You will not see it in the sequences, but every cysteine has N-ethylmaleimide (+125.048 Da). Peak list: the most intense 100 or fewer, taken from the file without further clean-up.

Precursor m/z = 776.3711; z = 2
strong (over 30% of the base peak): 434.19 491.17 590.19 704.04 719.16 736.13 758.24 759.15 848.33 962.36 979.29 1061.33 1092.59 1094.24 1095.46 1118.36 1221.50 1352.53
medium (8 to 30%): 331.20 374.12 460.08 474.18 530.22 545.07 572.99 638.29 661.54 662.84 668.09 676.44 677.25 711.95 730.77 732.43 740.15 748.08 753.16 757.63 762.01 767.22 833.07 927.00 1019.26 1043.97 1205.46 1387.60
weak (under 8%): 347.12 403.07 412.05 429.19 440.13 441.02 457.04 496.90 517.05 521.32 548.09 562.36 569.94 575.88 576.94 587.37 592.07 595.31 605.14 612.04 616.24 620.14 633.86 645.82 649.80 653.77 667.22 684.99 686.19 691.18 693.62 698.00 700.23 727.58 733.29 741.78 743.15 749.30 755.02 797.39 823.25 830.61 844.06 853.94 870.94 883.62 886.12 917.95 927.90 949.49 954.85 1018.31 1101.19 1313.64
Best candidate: AQMELMEEVGSTVK
How sure: high
Next best: none in contention
Formula: C64H110N16O24S2 | Error: -2.8 ppm | Explained intensity: 47% | Cleavages seen: 10 of 13
Labelled peaks:
491.17: y5
1118.36: b10
979.29: y9
1352.53: y12
848.33: y8
1092.59: y10
434.19: y4
1061.33: b9
719.16: y7
962.36: b8
590.19: y6
1221.50: y11
767.22: parent-H2O(2+)
460.08: b4
1387.60: b13-H2O
1205.46: b11
545.07: a5
474.18: y5-NH3
331.20: b3
347.12: y3
686.19: b6-H2O

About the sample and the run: Proteins were cut into peptides with trypsin. Instrument used: Orbitrap Fusion Lumos. Fragmentation used: CID. Fragment m/z values are accurate only to about 0.5.